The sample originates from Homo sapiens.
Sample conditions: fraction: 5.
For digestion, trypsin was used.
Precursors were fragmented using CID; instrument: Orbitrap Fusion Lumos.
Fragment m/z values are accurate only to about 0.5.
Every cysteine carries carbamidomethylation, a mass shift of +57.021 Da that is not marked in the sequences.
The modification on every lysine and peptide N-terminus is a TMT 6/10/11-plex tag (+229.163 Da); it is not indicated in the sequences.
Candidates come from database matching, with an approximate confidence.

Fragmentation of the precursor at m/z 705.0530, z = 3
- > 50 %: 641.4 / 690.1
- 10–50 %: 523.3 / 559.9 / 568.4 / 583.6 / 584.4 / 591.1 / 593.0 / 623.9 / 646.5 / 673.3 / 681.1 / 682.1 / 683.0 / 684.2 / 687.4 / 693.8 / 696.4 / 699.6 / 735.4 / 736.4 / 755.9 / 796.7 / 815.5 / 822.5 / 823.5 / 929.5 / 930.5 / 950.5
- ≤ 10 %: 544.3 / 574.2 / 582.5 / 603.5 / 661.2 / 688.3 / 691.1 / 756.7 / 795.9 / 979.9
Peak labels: 690.1 -> b11^2, 646.5 -> b10^2, 929.5 -> b7, 735.4 -> y4, 822.5 -> y5, 523.3 -> y2, 593.0 -> y8^2, 823.5 -> y5 M+1, 950.5 -> y6, 930.5 -> b7 M+1, 736.4 -> y4 M+1, 815.5 -> b6, 582.5 -> b9^2, 795.9 -> b13^2
Ranking:
1. VSQSALNPHQSPDFK [99%]
Modified residues: only the fixed ones; Elemental formula: C88[13C]8H151N23[15N]2O28; Monoisotopic mass: 2112.1369 Da; Share of listed intensity explained: 46%; Cleavages seen: 6 of 14; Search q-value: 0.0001; Species: Homo sapiens; Stretches of unproven order: V1-L6, P8-H9, P12-D13, F14-K15